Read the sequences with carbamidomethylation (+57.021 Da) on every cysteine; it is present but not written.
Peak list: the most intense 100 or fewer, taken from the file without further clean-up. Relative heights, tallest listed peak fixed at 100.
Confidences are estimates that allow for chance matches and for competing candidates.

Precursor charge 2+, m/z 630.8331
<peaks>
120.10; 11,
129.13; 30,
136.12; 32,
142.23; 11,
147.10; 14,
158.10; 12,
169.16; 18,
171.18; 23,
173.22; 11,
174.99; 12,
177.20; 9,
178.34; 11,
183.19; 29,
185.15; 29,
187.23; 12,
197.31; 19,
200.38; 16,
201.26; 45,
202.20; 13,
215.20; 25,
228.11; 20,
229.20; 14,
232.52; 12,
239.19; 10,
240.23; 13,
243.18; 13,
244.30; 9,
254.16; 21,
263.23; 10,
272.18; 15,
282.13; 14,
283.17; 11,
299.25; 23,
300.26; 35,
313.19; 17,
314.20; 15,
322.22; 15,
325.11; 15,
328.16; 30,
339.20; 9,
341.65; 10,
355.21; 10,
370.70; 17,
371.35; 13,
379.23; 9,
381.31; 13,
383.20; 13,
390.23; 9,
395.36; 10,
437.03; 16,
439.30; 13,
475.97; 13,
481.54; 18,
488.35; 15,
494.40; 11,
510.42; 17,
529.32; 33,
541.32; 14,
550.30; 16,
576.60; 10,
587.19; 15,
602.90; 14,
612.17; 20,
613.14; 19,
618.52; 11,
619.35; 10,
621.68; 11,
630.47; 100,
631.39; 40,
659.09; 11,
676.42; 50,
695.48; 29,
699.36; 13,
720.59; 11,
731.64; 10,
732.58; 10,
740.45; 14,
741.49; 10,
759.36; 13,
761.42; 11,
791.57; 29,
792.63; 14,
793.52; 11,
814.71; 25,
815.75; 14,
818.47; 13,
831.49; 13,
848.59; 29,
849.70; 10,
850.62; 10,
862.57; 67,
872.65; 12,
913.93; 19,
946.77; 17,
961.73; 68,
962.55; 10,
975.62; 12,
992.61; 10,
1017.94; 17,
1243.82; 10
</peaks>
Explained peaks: [(529.32, "y5"), (676.42, "y6 +F"), (791.57, "y7 +D"), (862.57, "y8 +A"), (961.73, "y9 +V"), (481.54, "y9++"), (201.26, "b2 +EA"), (300.26, "b3 +V"), (732.58, "b7"), (183.19, "b2-H2O"), (282.13, "b3-H2O"), (381.31, "b4-H2O"), (173.22, "a2"), (272.18, "a3"), (371.35, "a4"), (120.10, "imm F"), (792.63, "y7 isotope"), (962.55, "y9 isotope")]
Candidates, best first:
#1 EAVVADFPGVTR - 99%
Mods: none
Precursor mass error: +0.5 ppm
Intensity explained: 27%
Cleavages seen: 6 of 11
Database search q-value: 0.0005
Protein match: GTPase Der (der, Q9RS19)
Location: 26-37
Species: Deinococcus radiodurans
Observed mass: 1259.652 Da
Residues the ladder does not order: E1-A2, P8-R12

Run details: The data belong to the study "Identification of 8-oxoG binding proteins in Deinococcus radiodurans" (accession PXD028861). The material is from Deinococcus radiodurans R1 = ATCC 13939 = DSM 20539. Conditions of this sample: strain: R1 (ATCC 13939); material: whole-cell lysate; genotype: wild type; treatment: 8-oxoG-modified RNA bait; medium: TGY; time: harvested at OD600 0.8; extract: RNA affinity pull-down eluate. Protease: trypsin. Ion dissociation was performed by HCD. Fragments were measured at unit resolution, so match them within 0.5 m/z.